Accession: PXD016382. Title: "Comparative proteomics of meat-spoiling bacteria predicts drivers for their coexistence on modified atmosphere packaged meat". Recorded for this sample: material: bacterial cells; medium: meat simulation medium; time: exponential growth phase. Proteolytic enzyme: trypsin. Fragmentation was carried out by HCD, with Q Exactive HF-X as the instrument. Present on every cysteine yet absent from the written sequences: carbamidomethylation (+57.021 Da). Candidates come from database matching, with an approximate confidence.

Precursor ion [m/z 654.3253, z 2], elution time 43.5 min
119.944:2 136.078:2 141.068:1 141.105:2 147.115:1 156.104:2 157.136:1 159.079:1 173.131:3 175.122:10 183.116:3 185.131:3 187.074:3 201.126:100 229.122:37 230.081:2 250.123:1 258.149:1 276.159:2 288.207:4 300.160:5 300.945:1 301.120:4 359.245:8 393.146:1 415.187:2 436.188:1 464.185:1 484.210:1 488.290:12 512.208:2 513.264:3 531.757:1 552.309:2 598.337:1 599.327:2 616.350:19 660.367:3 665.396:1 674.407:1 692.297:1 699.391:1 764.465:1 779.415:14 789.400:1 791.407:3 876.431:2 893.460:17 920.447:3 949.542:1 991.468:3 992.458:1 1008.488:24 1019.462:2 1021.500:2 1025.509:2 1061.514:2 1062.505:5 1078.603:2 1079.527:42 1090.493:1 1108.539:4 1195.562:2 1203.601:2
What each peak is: 175.122 is y1+, 288.207 is y2+, 359.245 is y3+, 488.290 is y4+, 616.350 is y5+, 779.415 is y6+, 893.460 is y7+, 1008.488 is y8+, 1079.527 is y9+, 229.122 is b2+, 300.160 is b3+, 415.187 is b4+, 692.297 is b6+, 598.337 is y5-H2O+, 599.327 is y5-NH3+, 876.431 is y7-NH3+, 991.468 is y8-NH3+, 1061.514 is y9-H2O+, 1062.505 is y9-NH3+, 531.757 is y9-NH3++, 512.208 is b5-NH3+, 201.126 is a2+, 157.136 is internal-IA-CO, 159.079 is internal-AD-CO, 185.131 is internal-IA, 187.074 is internal-AD, 230.081 is internal-DN, 301.120 is internal-ADN, 393.146 is internal-DNY, 464.185 is internal-ADNY, 136.078 is Y immonium
Sequence: DIADNYQEALR, firm
Intensity explained: 84%
Backbone bonds with an ion: 9 of 10
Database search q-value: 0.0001
Taxon: Brochothrix thermosphacta
Order not shown by the fragments: D1-I2
Likely also present: LSSTEMAELAEK/2 at m/z 654.83, with 147.115 is y1+, 276.159 is y2+, 660.367 is y6+, 791.407 is y7+, 920.447 is y8+, 1021.500 is y9+, 1108.539 is y10+, 1195.562 is y11+